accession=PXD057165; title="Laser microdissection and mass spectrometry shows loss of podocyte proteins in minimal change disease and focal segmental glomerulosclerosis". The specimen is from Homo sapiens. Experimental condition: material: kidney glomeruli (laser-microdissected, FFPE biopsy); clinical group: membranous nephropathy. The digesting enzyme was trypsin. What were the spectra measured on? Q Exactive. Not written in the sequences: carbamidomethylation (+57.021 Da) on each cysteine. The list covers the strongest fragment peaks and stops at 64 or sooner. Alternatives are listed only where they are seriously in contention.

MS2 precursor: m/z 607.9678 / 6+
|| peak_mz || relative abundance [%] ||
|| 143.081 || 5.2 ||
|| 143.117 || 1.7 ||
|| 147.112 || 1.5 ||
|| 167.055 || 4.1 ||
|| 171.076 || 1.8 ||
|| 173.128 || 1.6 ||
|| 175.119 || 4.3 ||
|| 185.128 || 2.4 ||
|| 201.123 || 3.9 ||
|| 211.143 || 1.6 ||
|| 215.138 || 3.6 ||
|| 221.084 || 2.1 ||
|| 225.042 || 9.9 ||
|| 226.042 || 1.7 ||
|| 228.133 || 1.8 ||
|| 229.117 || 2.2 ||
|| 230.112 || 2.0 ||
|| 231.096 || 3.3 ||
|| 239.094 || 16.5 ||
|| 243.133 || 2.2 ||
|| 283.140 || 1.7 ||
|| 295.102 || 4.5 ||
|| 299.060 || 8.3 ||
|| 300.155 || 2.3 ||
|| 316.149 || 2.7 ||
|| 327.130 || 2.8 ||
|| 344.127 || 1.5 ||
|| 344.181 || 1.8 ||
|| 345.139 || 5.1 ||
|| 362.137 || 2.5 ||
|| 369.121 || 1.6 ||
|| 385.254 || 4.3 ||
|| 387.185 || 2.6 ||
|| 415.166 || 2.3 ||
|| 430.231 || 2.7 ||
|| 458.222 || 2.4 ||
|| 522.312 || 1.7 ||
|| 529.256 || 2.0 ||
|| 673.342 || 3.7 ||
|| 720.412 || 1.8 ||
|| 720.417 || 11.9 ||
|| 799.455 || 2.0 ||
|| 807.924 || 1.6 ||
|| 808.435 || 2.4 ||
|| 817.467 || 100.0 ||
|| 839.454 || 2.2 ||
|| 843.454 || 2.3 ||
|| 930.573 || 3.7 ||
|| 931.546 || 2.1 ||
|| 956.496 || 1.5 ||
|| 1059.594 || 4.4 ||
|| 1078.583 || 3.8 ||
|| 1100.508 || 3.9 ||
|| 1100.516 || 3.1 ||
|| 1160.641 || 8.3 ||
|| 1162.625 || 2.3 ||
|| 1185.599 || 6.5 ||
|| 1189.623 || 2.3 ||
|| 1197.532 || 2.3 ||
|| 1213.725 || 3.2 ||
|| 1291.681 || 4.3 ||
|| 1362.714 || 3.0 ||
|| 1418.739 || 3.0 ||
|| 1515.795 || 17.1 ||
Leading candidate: IESSSSHVAEGETLDLNCVVPGQAHAQVTWHKR, low, 60%; else anything else, low, 40%
What each peak is:
175.12: y1
1162.63: y9
1418.74: y12
1515.80: y13
807.92: y14++
243.13: b2
215.14: a2